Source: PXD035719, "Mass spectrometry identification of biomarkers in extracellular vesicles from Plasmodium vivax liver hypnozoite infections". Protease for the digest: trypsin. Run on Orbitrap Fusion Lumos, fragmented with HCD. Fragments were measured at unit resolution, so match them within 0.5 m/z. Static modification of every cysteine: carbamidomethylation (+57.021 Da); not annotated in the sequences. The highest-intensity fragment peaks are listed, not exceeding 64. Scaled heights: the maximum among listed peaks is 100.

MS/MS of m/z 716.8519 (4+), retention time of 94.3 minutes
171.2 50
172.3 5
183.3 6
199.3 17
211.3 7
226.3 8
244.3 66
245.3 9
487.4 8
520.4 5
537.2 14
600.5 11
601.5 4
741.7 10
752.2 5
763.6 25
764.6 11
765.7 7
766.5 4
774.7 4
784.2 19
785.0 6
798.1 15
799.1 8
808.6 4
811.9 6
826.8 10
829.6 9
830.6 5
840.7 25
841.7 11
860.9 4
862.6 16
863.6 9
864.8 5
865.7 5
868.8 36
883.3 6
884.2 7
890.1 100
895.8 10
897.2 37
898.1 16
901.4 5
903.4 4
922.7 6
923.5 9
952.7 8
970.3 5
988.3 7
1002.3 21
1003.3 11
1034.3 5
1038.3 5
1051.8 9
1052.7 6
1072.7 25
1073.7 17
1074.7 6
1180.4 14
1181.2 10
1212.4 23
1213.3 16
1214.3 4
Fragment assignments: {"a2": 171.2, "b2": 199.3, "y2-H2O": 226.3, "y2": 244.3, "y4": 487.4, "y9++": 537.2, "y5": 600.5, "y5 isotope": 601.5, "y6": 763.6, "y6 isotope": 764.6, "b13++": 784.2, "b14++": 840.7, "y7": 862.6, "y7 isotope": 863.6, "y15++": 895.8, "b15++": 897.2, "b17++": 1002.3, "b18++": 1051.8, "y9": 1072.7, "y9 isotope": 1073.7}
Interpretation: VVSM[Oxidation]DENFHPLNELIPLVYIQDPK plus a calcium ion in place of two protons (+37.947 Da), site not determined
ID confidence: likely
Competing matches: VVSMDENFHP[Oxidation]LNELIPLVYIQDPK plus a calcium ion in place of two protons (+37.947 Da), site not determined [unlikely]
Precursor neutral mass: 2863.378 Da